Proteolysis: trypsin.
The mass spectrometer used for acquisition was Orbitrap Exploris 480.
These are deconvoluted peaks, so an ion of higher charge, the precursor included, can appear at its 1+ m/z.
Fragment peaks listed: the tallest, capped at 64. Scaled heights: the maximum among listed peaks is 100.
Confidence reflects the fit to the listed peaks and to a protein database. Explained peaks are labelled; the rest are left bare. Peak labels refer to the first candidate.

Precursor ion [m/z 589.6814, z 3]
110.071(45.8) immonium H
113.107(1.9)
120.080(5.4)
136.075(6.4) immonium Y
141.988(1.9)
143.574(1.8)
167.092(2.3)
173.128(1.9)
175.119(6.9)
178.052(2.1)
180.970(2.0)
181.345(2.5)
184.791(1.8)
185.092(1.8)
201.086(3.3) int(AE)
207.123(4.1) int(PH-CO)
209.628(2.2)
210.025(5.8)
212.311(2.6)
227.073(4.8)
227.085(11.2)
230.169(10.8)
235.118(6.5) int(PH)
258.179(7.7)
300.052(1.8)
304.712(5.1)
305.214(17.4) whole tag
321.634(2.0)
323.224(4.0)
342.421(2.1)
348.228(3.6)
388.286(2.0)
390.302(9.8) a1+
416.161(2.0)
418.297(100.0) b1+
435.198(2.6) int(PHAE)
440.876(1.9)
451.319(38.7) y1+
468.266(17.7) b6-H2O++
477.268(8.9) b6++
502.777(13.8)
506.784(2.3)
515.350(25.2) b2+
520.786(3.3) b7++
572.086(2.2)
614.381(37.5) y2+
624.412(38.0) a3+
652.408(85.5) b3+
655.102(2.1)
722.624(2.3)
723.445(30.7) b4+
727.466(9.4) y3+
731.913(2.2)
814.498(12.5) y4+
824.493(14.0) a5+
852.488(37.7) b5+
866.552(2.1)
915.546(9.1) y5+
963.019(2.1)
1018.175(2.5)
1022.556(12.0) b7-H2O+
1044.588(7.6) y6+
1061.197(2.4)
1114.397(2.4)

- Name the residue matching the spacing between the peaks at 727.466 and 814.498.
  A gap of 87.032 fits serine (S), residue mass 87.032.

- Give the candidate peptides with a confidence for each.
  [TMTpro]-IPHAETSLYK[TMTpro] - very strong, 99%

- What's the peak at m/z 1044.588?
  The peak at m/z 1044.588 is assigned to y6+, which represents the last 6 residues (ETSLYK), charge 1+.

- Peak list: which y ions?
  y1, y2, y3, y4, y5 and y6.

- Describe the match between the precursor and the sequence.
  Computed m/z 589.6814, giving 0.0 ppm error.